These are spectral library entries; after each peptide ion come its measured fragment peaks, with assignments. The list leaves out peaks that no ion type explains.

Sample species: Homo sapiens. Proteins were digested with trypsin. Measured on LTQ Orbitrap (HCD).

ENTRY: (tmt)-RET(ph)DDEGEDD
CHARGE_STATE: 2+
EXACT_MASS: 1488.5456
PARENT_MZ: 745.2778
M/Z        Relative   Ion
102.054    41         E immonium
134.044    36         y1
187.071    111        EG internal
231.060    43         y2-H2O
249.071    148        y2
302.097    44         DEG internal
386.270    72         b1
414.705    538        b5-H3PO4 2+
463.694    300        b5 2+
479.227    148        b6-H3PO4 2+
507.736    104        b7-H3PO4 2+
528.212    143        b6 2+
556.727    41         b7 2+
564.178    27         y5
572.256    165        b8-H3PO4 2+
598.350    219        b3-H3PO4
621.247    86         b8 2+
629.771    556        b9-H3PO4 2+
678.763    106        b9 2+
696.289    1000       parent-H3PO4 2+
713.372    76         b4-H3PO4
811.365    45         b4
828.398    85         b5-H3PO4
$$$$
P(correct): 99%

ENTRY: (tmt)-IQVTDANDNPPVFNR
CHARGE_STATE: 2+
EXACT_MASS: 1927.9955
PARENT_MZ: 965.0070
M/Z        Relative   Ion
175.119    366        y1
230.171    1000       cleaved tag
294.183    172        PPV internal
315.260    313        a1
343.255    597        b1
443.319    184        a2
471.315    612        b2
570.382    260        b3
729.405    481        y6
786.456    431        b5
843.447    791        y7
956.489    348        parent-NH3 2+
1086.562   302        b8
1087.567   321        b8 isotope
1143.555   289        y10
1144.558   325        y10 isotope
$$$$
P(correct): 99%

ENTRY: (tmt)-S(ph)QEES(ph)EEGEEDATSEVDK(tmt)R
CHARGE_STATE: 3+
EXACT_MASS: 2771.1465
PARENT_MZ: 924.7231
M/Z        Relative   Ion
175.119    108        y1
230.171    254        cleaved tag
266.693    1000       y2 2+
373.737    54         y4 2+
397.168    76         b1
532.379    88         y2
567.821    373        y8 2+
625.337    85         y9 2+
685.333    68         b4-H3PO4
689.856    61         y10 2+
782.887    171        y12 2+
783.314    64         b4
847.409    87         y13 2+
892.065    785        parent-H3PO4 3+
946.444    56         y15-H3PO4 2+
1010.954   86         y16-H3PO4 2+
1075.484   53         y17-H3PO4 2+
$$$$
P(correct): 99%

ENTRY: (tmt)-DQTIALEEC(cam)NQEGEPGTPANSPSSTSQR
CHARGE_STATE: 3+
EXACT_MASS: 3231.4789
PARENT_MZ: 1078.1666
M/Z        Relative   Ion
141.102    40         PA-CO internal
155.082    162        PG internal
169.097    34         PA internal
175.118    124        y1
243.108    34         NQ internal
256.129    256        PGT internal
258.108    76         QE internal
275.080    47         C(cam)N internal
283.139    43         PAN internal
345.196    91         b1
370.172    87         PANS internal
372.149    29         NQE internal
390.208    104        y3
403.136    35         C(cam)NQ internal
424.216    27         PGTPA internal
473.255    86         b2
491.256    80         y4
532.177    37         EC(cam)NQ internal
557.760    32         y11-NH3 2+
566.271    266        y11 2+
574.303    228        b3
578.287    42         y5
607.790    123        y12-H2O 2+
616.796    33         y12 2+
659.389    83         a4
665.321    92         y6
669.374    43         b4-H2O
684.829    79         y14-H2O 2+
685.321    37         y14-NH3 2+
687.386    564        b4
693.834    380        y14 2+
758.423    686        b5
762.373    579        y7
843.512    46         a6
849.404    335        y8
871.508    585        b6
963.447    267        y9
1000.550   451        b7
1034.486   105        y10
1114.506   82         y11-NH3
1129.593   279        b8
1131.535   1000       y11
1289.617   154        b9
1386.658   547        y14
1403.659   31         b10
1531.726   36         b11
$$$$
P(correct): 99%